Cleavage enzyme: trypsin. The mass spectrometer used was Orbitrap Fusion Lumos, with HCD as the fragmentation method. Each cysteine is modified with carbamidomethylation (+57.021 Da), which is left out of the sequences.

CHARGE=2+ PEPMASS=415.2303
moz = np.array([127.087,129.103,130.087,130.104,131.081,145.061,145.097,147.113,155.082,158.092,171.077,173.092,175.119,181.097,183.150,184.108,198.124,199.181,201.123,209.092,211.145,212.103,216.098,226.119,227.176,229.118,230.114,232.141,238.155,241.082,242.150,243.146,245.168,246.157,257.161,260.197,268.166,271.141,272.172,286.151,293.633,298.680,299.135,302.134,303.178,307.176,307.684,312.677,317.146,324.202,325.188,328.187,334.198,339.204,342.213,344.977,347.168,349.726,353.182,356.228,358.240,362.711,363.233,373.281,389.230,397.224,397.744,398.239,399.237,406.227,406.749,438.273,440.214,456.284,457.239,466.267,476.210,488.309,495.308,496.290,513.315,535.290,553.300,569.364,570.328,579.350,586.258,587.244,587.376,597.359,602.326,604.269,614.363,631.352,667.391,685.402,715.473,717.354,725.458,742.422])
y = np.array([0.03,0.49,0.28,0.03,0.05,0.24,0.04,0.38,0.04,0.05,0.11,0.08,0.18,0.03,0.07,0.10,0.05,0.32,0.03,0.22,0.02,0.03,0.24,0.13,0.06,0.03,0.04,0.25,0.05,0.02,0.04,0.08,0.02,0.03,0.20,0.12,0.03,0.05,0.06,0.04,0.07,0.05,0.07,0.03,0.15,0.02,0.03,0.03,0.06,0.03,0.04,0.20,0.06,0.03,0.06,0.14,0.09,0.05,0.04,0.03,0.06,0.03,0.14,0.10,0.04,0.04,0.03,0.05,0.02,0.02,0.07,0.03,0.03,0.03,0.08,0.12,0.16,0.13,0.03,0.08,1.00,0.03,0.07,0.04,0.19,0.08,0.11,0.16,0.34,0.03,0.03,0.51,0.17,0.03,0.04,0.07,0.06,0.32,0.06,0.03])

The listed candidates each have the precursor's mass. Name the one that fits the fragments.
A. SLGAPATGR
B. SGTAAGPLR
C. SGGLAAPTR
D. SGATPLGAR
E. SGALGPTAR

Result: D, SGATPLGAR.

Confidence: 0.99
Labelled peaks: y1 at 175.119 | y2 at 246.157 | y3 at 303.178 | y5 at 513.315 | y5++ at 257.161 | y6 at 614.363 | y6++ at 307.684 | y7 at 685.402 | y8 at 742.422 | b2 at 145.061 | b3 at 216.098 | b4 at 317.146 | y1-NH3 at 158.092 | y3-NH3 at 286.151 | y4-NH3 at 399.237 | y5-NH3 at 496.290 | y6-H2O++ at 298.680 | y7-H2O at 667.391 | y7-H2O++ at 334.198 | y8-H2O++ at 362.711 | b4-H2O at 299.135 | prec-H2O++ at 406.227 | internal GAT-H2O at 212.103 | internal GAT at 230.114 | internal LGA at 242.150 | internal PLG at 268.166 | internal PLGA at 339.204
Likely co-fragmented peptide: NKVDLIK, 2+, precursor 415.26. Ions: y1 at 147.113 | b2 at 243.146 | y2 at 260.197 | b3 at 342.213 | y3 at 373.281 | b4 at 457.239 | y4 at 488.309 | b5 at 570.328 | y5 at 587.376 | y6 at 715.473